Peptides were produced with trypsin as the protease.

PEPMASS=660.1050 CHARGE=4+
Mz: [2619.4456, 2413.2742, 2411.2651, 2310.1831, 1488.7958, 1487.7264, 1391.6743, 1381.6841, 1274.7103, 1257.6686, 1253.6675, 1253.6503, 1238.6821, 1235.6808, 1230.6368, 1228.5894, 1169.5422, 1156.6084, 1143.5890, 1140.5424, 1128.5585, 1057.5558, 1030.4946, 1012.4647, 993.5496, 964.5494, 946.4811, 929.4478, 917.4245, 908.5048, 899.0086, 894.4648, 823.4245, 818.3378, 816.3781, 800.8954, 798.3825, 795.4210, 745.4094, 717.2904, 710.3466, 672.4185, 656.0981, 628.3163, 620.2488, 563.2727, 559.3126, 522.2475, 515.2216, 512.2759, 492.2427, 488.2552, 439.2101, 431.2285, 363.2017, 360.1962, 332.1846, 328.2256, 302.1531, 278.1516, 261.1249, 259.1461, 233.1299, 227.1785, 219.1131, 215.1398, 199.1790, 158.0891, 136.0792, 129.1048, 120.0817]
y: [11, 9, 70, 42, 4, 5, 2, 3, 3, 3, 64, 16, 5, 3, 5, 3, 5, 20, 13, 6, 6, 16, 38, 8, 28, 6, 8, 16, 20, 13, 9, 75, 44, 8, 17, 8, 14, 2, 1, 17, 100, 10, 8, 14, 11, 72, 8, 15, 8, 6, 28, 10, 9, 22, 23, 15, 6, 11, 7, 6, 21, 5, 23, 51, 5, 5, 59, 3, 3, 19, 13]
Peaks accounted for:
ion	m/z
y3+	363.2017
y4+	492.2427
y5+	563.2727
y6+	710.3466
y7+	823.4245
y8+	894.4648
y9+	993.5496
y10+	1156.6084
y11+	1253.6503
y20+	2310.1831
y21+	2411.2651
b2+	227.1785
b3+	328.2256
b10+	1143.5890
b17++	964.5494
y22-H2O++	1253.6675
a2+	199.1790
int(LT)	215.1398
int(FA)	219.1131
int(PY-CO)	233.1299
int(PY)	261.1249
int(PGF)	302.1531
int(PYV)	360.1962
int(PYVA)	431.2285
int(PGFH)	439.2101
imm(F)	120.0817
First choice: LLTPGFHYDVLKPYVAIFAESTR
Confidence in the match: 95%
Mods: none
Chemical formula: C126H189N29O33
Share of listed intensity explained: 68%
Cleavages seen: 12 of 22
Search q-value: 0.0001
Precursor neutral mass: 2636.391 Da
Order not shown by the fragments: P4-V10, L11-K12, S21-R23